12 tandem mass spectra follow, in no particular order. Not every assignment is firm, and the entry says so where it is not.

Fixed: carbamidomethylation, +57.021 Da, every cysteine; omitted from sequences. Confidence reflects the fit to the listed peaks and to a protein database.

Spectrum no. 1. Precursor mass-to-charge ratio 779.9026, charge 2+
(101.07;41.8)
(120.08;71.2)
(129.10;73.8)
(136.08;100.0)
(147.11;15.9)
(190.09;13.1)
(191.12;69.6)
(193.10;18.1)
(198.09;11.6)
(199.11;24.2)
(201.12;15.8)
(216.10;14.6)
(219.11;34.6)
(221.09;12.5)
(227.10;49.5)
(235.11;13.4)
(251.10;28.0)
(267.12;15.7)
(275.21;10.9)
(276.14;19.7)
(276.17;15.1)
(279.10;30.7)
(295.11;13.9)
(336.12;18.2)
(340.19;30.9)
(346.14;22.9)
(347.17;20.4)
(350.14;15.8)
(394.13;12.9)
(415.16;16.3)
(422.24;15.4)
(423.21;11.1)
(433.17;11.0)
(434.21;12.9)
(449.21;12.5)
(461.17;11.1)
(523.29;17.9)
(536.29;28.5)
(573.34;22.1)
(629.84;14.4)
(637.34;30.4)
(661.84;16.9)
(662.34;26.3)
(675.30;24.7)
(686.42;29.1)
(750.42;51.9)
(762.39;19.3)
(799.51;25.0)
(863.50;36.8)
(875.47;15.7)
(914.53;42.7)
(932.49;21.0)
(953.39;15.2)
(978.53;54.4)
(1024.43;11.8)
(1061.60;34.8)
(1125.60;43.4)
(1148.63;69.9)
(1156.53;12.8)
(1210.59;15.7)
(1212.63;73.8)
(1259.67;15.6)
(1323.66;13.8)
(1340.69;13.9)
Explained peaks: y1 (147.11) | y2 (275.21) | y3 (422.24) | y4 (523.29) | y5 (637.34) | y6 (750.42) | y7 (863.50) | y8 (978.53) | y9 (1125.60) | y10 (1212.63) | y11 (1340.69) | b2 (219.11) | b3 (347.17) | b4 (434.21) | y1-H2O (129.10) | y5-CH4SO (573.34) | y6-CH4SO (686.42) | y7-CH4SO (799.51) | y8-CH4SO (914.53) | y9-CH4SO (1061.60) | y10-CH4SO (1148.63) | y11-NH3 (1323.66) | y11-H2O^2 (661.84) | y11-NH3^2 (662.34) | a2 (191.12) | int. SFD (350.14) | imm(Q) (101.07) | imm(F) (120.08)
Possible identities:
1. AFQSFDILNTM(+15.99)KK [99%]
Bonds covered: 11 of 12
Order taken from the database: A1-F2

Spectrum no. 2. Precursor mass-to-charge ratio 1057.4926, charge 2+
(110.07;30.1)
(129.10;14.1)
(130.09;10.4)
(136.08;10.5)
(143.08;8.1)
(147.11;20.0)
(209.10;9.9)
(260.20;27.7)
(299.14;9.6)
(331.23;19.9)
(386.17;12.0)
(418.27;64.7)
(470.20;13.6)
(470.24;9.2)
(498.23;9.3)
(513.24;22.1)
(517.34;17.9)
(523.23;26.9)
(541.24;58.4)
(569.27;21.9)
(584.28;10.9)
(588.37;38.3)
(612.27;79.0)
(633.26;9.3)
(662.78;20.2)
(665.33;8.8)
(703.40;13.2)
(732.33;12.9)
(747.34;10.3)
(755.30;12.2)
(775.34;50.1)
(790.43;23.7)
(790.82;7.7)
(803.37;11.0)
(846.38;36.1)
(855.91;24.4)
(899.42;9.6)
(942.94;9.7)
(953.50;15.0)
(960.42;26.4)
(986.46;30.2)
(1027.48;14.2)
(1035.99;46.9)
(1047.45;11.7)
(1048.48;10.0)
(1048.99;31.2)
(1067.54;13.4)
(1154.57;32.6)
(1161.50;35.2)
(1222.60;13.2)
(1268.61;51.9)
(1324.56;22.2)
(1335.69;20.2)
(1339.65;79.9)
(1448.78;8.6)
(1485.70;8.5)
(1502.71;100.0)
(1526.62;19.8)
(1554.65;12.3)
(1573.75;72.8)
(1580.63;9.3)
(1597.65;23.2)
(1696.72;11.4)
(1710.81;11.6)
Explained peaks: y1 (147.11) | y2 (260.20) | y3 (331.23) | y4 (418.27) | y5 (517.34) | y6 (588.37) | y7 (703.40) | y8 (790.43) | y9 (953.50) | y10 (1067.54) | y11 (1154.57) | y12 (1268.61) | y13 (1339.65) | y14 (1502.71) | y15 (1573.75) | y16 (1710.81) | y16^2 (855.91) | y17^2 (899.42) | y18^2 (942.94) | y19^2 (986.46) | y1-H2O (129.10) | y1-NH3 (130.09) | y14-NH3 (1485.70) | prec-NH3^2 (1048.48) | int. HA (209.10) | imm(H) (110.07) | imm(Y) (136.08) | prec-NH3^2 13C (1048.99)
Possible identities:
1. (+42.01)-VSSSHAYANSNYSDAVSALK as its M+1 isotope [90%]
Bonds covered: 19 of 19
Order taken from the database: none

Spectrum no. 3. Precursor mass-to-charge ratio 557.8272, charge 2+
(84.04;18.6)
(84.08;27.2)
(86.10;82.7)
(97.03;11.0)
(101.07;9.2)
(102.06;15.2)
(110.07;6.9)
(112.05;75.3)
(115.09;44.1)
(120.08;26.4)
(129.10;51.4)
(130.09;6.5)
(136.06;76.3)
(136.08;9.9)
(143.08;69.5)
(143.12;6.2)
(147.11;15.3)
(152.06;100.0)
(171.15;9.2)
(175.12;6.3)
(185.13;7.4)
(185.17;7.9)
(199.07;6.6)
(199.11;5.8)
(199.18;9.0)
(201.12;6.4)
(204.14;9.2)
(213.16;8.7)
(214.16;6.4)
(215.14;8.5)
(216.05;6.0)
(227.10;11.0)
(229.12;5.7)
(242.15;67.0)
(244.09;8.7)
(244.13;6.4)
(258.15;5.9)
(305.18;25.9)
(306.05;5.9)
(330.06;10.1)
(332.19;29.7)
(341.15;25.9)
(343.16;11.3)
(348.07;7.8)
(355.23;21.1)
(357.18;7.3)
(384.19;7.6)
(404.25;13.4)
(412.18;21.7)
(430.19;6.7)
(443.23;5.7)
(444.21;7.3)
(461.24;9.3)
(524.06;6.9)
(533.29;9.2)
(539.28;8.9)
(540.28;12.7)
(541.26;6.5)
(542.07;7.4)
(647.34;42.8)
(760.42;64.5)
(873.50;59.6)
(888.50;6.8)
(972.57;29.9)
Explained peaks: y1 (147.11) | y2 (204.14) | y3 (305.18) | y4 (404.25) | y5 (533.29) | y6 (647.34) | y7 (760.42) | y8 (873.50) | y9 (972.57) | y1-H2O (129.10) | y1-NH3 (130.09) | y5-H2O^2 (258.15) | a2 (213.16) | int. NEV (343.16) | int. LNE (357.18) | int. NEVT (444.21) | imm(E-H2O) (84.04) | imm(K-NH3) (84.08) | imm(L/I) (86.10) | imm(E) (102.06)
Possible identities:
1. (+42.01)-VVILNEVTGK as its M+1 isotope [90%]
Bonds covered: 9 of 9
Order taken from the database: none

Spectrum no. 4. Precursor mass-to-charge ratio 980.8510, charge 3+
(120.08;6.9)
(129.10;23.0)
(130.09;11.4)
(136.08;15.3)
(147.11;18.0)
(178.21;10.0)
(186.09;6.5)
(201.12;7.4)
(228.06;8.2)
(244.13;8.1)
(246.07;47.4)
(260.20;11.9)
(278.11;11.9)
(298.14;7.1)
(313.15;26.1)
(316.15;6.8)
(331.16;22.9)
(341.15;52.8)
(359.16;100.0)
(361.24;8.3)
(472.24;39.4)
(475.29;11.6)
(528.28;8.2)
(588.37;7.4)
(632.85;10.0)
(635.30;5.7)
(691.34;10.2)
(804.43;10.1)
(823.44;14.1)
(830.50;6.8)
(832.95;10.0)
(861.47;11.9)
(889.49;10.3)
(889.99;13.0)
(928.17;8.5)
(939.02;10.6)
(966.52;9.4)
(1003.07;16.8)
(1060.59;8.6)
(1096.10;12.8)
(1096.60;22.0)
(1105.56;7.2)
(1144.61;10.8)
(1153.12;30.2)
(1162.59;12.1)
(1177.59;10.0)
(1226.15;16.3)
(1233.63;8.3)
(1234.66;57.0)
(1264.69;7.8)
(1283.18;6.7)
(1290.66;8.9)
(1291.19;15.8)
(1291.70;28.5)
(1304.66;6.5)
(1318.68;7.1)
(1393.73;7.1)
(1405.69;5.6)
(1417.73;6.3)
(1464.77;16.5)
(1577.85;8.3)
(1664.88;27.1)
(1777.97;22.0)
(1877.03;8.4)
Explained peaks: no ion series assigned
Possible identities: no peptide assigned

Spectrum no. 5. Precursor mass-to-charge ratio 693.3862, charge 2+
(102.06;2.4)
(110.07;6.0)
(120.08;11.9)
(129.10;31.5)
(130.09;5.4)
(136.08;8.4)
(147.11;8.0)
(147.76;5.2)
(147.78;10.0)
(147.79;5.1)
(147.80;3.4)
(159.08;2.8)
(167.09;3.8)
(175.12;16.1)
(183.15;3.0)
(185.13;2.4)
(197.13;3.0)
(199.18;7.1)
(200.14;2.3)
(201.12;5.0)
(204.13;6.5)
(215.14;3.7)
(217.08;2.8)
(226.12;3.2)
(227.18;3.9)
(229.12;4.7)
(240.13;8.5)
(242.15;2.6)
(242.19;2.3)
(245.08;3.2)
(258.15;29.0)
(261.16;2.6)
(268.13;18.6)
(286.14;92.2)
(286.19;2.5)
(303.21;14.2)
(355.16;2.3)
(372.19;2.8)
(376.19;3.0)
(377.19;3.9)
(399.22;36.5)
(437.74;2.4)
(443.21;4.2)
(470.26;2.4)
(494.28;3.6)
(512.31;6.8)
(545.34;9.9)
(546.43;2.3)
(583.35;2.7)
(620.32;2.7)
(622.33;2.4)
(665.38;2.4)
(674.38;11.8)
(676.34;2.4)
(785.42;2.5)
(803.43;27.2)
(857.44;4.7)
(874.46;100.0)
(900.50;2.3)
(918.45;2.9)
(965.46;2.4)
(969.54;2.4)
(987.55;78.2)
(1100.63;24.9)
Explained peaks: no ion series assigned
Possible identities: not identified

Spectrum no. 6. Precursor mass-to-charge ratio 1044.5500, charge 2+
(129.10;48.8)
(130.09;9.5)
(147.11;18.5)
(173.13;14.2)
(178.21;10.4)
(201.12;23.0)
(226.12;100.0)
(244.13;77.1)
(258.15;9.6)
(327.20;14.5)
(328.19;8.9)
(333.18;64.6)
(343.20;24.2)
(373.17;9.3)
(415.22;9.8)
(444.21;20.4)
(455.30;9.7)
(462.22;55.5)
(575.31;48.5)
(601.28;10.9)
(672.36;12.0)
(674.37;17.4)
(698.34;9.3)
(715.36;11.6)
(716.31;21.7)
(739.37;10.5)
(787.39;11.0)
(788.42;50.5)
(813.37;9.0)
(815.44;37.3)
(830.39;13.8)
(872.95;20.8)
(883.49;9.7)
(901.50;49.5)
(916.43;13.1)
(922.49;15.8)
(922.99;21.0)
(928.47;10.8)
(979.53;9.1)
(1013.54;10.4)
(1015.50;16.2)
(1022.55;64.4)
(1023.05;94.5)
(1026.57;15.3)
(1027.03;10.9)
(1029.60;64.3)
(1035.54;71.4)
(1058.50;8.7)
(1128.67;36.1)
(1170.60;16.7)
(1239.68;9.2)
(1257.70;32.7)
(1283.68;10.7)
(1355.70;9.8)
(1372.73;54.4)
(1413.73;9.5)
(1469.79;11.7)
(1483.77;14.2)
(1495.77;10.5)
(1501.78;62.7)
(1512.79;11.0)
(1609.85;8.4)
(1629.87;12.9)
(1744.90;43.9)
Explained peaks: y1 (147.11) | y3 (333.18) | y4 (462.22) | y5 (575.31) | y6 (674.37) | y7 (788.42) | y8 (901.50) | y9 (1029.60) | y10 (1128.67) | y11 (1257.70) | y12 (1372.73) | y13 (1501.78) | y14 (1629.87) | y14^2 (815.44) | y15 (1744.90) | y15^2 (872.95) | y16^2 (922.49) | y1-H2O (129.10) | y1-NH3 (130.09) | y2-H2O (258.15) | y4-H2O (444.21) | y8-H2O (883.49) | y12-NH3 (1355.70) | y13-H2O (1483.77) | int. DK (244.13) | int. LNV (327.20) | int. LVD (328.19) | int. VDK (343.20) | int. DKE (373.17) | int. VKLN (455.30) | y16^2 13C (922.99)
Possible identities:
1. (+42.01)-SLVDKEDEVKLNVIEGEK as its M+2 isotope [99%]
Bonds covered: 15 of 17
Order taken from the database: S1-L2, G16-E17

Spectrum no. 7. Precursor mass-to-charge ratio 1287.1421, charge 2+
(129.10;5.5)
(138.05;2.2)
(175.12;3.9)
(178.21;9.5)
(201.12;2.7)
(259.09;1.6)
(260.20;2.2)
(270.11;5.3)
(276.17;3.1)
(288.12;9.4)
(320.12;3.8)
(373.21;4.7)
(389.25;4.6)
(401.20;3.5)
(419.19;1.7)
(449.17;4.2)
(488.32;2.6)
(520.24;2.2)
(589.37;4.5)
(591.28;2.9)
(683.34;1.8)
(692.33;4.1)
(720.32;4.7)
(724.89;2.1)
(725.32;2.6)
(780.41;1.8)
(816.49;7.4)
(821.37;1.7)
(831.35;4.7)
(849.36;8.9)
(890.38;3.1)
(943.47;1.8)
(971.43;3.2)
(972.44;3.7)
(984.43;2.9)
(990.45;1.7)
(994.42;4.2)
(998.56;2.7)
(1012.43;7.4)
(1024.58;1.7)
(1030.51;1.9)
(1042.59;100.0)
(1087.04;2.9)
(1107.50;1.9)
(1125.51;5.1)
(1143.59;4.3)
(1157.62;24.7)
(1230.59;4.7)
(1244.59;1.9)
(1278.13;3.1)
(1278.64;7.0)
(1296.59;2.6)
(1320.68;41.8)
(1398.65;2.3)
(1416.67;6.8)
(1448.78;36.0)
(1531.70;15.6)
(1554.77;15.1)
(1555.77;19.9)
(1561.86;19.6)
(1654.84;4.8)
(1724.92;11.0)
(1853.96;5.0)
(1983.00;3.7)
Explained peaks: no ion series assigned
Possible identities: no peptide assigned

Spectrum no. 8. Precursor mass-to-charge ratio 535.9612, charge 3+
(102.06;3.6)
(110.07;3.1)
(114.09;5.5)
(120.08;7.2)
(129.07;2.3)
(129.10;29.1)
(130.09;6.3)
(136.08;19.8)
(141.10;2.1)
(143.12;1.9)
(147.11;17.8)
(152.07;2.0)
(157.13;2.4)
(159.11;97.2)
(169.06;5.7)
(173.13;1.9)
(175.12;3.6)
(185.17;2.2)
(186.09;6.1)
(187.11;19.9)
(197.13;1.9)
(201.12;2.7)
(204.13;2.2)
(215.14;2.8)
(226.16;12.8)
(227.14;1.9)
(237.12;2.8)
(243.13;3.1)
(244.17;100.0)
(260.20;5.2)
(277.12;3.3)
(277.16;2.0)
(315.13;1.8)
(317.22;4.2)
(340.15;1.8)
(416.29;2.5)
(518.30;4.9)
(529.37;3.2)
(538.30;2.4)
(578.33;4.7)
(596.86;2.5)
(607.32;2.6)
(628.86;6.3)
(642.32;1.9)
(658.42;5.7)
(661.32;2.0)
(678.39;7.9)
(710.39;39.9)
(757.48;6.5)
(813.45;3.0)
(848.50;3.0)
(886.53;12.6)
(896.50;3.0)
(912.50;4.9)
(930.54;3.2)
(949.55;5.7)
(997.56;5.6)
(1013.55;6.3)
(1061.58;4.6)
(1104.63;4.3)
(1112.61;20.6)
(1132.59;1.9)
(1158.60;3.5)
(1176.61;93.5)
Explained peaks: no ion series assigned
Possible identities: no reliable match

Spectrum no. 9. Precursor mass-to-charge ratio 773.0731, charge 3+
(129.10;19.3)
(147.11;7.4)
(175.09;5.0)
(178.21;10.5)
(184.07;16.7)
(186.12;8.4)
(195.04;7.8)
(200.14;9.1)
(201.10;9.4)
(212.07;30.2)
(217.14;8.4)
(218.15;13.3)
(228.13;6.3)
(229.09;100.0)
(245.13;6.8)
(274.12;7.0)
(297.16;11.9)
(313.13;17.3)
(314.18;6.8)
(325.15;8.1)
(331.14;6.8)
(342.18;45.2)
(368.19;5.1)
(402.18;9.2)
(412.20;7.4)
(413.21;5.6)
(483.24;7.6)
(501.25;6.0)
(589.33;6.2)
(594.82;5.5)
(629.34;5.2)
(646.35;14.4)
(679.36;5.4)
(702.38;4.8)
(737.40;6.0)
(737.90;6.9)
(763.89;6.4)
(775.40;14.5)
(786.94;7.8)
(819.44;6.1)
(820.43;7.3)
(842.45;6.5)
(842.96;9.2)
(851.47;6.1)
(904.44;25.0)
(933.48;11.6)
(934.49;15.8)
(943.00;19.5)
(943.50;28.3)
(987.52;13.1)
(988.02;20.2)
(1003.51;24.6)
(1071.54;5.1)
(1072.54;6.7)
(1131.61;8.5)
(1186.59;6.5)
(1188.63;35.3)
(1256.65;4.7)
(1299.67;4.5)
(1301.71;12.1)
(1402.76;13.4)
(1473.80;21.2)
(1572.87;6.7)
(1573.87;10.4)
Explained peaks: y1 (147.11) | y2 (218.15) | y7 (589.33) | y8 (646.35) | y9 (775.40) | y10 (904.44) | y11 (1003.51) | y12 (1131.61) | y13 (1188.63) | y13^2 (594.82) | y14 (1301.71) | y15 (1402.76) | y16 (1473.80) | y16^2 (737.40) | y17 (1572.87) | y17^2 (786.94) | y20^2 (987.52) | b2 (229.09) | b3 (342.18) | b4 (413.21) | y1-H2O (129.10) | y2-H2O (200.14) | y18-NH3^2 (842.45) | y19-H2O^2 (943.00) | b2-NH3 (212.07) | b3-NH3 (325.15) | a2 (201.10) | a3 (314.18) | int. GK (186.12) | int. NI (228.13) | int. AW(+15.99) (274.12) | int. W(+15.99)Q (331.14) | int. AW(+15.99)Q (402.18) | int. NIAW(+15.99) (501.25) | y16^2 13C (737.90) | y18-NH3^2 13C (842.96) | y19-H2O^2 13C (943.50) | y20^2 13C (988.02) | y17 13C (1573.87)
Possible identities:
1. NNIAW(+15.99)QVATLGKVEEGGGGTVAK as its M+2 isotope [98%]
Bonds covered: 16 of 22
Order taken from the database: W5-Q6, G17-V21

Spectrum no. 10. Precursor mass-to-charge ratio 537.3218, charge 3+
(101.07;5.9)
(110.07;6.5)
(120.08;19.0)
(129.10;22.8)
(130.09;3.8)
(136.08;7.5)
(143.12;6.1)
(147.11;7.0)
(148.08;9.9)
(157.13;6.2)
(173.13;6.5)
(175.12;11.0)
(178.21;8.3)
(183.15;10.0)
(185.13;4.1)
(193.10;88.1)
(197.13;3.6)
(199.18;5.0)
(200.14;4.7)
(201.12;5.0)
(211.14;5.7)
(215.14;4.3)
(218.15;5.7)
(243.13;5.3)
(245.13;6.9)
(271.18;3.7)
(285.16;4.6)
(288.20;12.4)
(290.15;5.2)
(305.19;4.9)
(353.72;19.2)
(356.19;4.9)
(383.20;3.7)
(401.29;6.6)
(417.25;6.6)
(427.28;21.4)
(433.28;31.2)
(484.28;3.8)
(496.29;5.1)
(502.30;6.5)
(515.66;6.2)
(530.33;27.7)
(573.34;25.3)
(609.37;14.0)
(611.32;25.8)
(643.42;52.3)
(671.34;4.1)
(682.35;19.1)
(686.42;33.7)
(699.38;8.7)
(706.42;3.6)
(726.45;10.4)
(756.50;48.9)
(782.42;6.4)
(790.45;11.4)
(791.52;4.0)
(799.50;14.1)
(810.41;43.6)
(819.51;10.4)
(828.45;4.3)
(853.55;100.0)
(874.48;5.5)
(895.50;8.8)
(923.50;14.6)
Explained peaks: y1 (175.12) | y2 (288.20) | y3 (417.25) | y4 (530.33) | y5 (643.42) | y6 (790.45) | b2 (211.14) | b5 (609.37) | b5^2 (305.19) | b6 (706.42) | b6^2 (353.72) | b7 (819.51) | y2-NH3 (271.18) | y6-CH4SO (726.45) | a2 (183.15) | a7 (791.52) | prec-CH4SO^3 (515.66) | int. RLEP (496.29)
Possible identities:
1. PIRLEPIM(+15.99)LLEIR as its M+1 isotope [99%]
Bonds covered: 9 of 12
Order taken from the database: P1-I2, R3-E5

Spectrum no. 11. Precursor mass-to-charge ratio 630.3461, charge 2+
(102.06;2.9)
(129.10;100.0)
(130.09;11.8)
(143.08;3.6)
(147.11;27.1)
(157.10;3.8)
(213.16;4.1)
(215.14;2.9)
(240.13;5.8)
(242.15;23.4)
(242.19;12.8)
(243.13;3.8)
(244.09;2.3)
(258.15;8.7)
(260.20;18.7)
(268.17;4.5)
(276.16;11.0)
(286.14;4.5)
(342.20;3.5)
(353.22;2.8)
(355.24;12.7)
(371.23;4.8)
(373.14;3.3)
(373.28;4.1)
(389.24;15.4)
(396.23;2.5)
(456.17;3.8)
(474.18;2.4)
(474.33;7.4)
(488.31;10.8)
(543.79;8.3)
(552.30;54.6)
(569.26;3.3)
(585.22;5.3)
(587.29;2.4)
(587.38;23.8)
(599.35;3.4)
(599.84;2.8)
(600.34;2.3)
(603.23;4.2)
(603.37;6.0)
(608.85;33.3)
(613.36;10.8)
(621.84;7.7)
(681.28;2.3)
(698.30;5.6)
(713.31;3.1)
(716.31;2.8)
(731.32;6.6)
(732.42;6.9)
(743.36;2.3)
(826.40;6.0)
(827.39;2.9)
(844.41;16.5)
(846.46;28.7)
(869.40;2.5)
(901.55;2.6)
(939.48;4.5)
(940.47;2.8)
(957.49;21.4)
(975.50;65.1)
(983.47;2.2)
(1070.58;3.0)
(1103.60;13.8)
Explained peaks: y1 (147.11) | y2 (260.20) | y3 (373.28) | y4 (474.33) | y5 (603.37) | y6 (732.42) | y7 (846.46) | y8 (975.50) | y9 (1103.60) | y9^2 (552.30) | y1-H2O (129.10) | y1-NH3 (130.09) | y2-H2O (242.19) | y8-H2O (957.49) | y9-NH3^2 (543.79) | int. TI (215.14) | int. KE-H2O (240.13) | int. EN (244.09) | int. KE (258.15) | int. ENE (373.14) | int. NEET (474.18) | imm(E) (102.06)
Possible identities:
1. (+42.01)-IKENEETILK as its M+1 isotope [90%]
Bonds covered: 9 of 9
Order taken from the database: none

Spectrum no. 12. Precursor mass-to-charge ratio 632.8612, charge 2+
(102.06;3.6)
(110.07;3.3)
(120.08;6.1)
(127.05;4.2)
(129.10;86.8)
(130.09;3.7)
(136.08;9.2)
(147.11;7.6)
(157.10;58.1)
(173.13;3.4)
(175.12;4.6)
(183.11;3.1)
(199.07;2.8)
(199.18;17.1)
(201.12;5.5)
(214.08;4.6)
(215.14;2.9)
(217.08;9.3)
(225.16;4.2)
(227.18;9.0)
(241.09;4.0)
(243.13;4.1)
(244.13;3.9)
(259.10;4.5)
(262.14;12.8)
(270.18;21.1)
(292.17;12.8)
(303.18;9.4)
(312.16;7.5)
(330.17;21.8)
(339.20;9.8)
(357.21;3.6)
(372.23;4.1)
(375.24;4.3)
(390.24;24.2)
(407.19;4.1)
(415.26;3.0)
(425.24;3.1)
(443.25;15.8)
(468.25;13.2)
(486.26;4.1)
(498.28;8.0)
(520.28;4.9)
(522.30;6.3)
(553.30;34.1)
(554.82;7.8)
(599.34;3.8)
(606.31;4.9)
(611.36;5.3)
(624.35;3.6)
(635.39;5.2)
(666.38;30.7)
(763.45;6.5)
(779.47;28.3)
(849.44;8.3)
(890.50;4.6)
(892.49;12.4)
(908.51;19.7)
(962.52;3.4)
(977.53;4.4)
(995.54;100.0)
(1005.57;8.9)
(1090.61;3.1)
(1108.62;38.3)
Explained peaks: y1 (147.11) | y2 (262.14) | y3 (390.24) | y4 (553.30) | y5 (666.38) | y6 (779.47) | y7 (908.51) | y8 (995.54) | y8^2 (498.28) | y9 (1108.62) | y9^2 (554.82) | y1-H2O (129.10) | y1-NH3 (130.09) | y2-H2O (244.13) | y3-H2O (372.23) | y7-H2O (890.50) | y8-H2O (977.53) | y9-H2O (1090.61) | int. IS-CO (173.13) | int. IS-H2O (183.11) | int. SE-H2O (199.07) | int. IL-CO (199.18) | int. IS (201.12) | int. EI-CO (215.14) | int. SE (217.08) | int. IL (227.18) | int. EI (243.13) | int. YK (292.17) | int. ISE-H2O (312.16) | int. ISE (330.17) | int. YKD (407.19) | int. ISEI (443.25) | int. LYKD (520.28) | imm(E) (102.06) | imm(Y) (136.08)
Possible identities:
1. (+42.01)-IISEILYKDK as its M+1 isotope [99%]
Bonds covered: 9 of 9
Order taken from the database: none

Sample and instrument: The analysed material came from Borreliella burgdorferi. Proteome resource for common Borrelia burgdorferi isolates, built from total proteome, secretome and membrane proteome datasets of laboratory and infective isolates grown under different conditions. These runs cover B31 in stationary phase, surface-biotinylated membrane proteome of B31-5A4, and a high pH fractionated total proteome of B31-5A4.